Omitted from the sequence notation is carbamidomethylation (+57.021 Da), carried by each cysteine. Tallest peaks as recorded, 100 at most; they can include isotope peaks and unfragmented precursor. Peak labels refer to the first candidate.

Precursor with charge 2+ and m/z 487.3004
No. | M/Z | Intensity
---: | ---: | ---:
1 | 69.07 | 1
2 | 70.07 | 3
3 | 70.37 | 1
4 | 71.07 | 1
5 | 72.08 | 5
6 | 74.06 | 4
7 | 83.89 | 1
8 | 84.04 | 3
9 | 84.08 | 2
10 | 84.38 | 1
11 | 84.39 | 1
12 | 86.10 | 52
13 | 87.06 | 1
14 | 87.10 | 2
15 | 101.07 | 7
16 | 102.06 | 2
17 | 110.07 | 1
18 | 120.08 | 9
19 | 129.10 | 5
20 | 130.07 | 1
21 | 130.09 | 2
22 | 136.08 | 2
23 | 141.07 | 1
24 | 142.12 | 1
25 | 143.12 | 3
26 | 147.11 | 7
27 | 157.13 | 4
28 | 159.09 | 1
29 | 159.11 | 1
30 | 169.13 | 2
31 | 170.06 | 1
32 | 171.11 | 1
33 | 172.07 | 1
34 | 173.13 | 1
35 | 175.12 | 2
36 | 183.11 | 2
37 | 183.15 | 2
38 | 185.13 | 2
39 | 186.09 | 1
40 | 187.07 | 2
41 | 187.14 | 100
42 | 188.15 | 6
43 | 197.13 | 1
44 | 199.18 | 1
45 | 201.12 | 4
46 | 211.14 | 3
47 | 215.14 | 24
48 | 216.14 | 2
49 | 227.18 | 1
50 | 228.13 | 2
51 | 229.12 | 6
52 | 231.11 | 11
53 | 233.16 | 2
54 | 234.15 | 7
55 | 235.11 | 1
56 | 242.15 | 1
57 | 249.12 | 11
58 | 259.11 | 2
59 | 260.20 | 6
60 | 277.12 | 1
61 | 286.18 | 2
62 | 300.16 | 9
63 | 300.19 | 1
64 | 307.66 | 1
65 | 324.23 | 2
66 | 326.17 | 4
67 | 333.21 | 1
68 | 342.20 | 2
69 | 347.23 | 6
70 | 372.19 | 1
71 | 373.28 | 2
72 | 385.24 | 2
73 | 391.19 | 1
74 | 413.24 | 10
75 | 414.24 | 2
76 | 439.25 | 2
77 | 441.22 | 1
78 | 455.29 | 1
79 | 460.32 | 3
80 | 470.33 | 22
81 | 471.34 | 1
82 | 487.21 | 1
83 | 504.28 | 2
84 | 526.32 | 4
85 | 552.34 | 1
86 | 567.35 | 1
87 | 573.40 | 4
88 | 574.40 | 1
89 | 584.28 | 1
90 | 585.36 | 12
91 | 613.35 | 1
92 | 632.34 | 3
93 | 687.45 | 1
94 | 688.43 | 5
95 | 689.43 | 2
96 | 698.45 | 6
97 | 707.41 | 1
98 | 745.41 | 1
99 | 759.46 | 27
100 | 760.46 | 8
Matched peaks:
- 187.14: a2
- 86.10: imm(L/I)
- 759.46: y7
- 215.14: b2
- 413.24: internal LADL
- 300.16: internal LAD
- 760.46: y7 iso1
- 234.15: y2
- 147.11: y1
- 347.23: y3
- 188.15: a2 iso1
- 229.12: internal DL
- 688.43: y6
- 129.10: y1-H2O
- 157.13: internal LA-CO
- 573.40: y5
- 74.06: a1
- 201.12: internal IS
- 460.32: y4
- 342.20: internal DLL
- 130.09: y1-NH3
- 185.13: internal LA
- 84.08: imm(K-NH3)
- 87.10: imm(L/I) iso1
- 414.24: internal LADL iso1
- 286.18: b3
- 183.11: internal IS-H2O
- 689.43: y6 iso1
- 187.07: internal AD
- 197.13: b2-H2O
- 199.18: internal LL-CO
- 227.18: internal LL
- 574.40: y5 iso1
- 455.29: internal DLLI
- 173.13: internal IS-CO
Best hit: TLADLLISK (99%)
PTMs: none | Molecular formula: C44H80N10O14 | Share of listed intensity explained: 66% | Backbone bonds with an ion: 7 of 8 | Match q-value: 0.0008 | Stretches of unproven order: T1-L2

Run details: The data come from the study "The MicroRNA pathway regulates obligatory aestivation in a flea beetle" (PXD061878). The sample was taken from Psylliodes chrysocephalus. Sample conditions: material: whole body, adult females (pool of 4). Cleavage enzyme: trypsin. Which instrument and fragmentation? Q Exactive and HCD.